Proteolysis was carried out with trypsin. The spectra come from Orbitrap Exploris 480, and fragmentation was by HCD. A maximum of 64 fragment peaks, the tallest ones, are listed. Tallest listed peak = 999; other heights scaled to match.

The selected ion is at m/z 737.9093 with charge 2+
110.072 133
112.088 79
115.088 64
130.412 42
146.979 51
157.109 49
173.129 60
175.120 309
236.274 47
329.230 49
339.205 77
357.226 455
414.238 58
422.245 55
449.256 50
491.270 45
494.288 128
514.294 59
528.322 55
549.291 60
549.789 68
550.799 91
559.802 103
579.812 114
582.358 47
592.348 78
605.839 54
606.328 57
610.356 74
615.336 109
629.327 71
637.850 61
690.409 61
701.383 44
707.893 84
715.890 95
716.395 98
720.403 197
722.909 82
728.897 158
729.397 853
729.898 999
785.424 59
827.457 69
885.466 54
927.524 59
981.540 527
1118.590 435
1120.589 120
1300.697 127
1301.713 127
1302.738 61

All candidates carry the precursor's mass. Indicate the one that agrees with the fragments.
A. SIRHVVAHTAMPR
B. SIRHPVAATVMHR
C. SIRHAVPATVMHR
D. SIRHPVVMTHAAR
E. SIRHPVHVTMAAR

Answer: E
b and y ions with a match: 9 for A, 11 for B, 9 for C, 13 for D and 17 for E.

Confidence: near certain, 99%
Peak annotations:
175.12 y1 +R
549.29 y5
785.42 y7 +HV
981.54 y9 +PV
491.27 y9++
1118.59 y10 +H
559.80 y10++
637.85 y11++ +R
357.23 b3 +SIR
494.29 b4 +H
690.41 b6 +PV
827.46 b7 +H
414.24 b7++
514.29 b9++ +VT
579.81 b10++ +M
615.34 b11++ +A
1300.70 b12 +A
157.11 y1-H2O
550.80 y10-H2O++
629.33 y11-NH3++
606.33 b11-H2O++
173.13 a2
329.23 a3
728.90 precursor-H2O++
729.40 precursor-NH3++
110.07 imm. H
112.09 imm. R-NH3
729.90 precursor-NH3++ M+1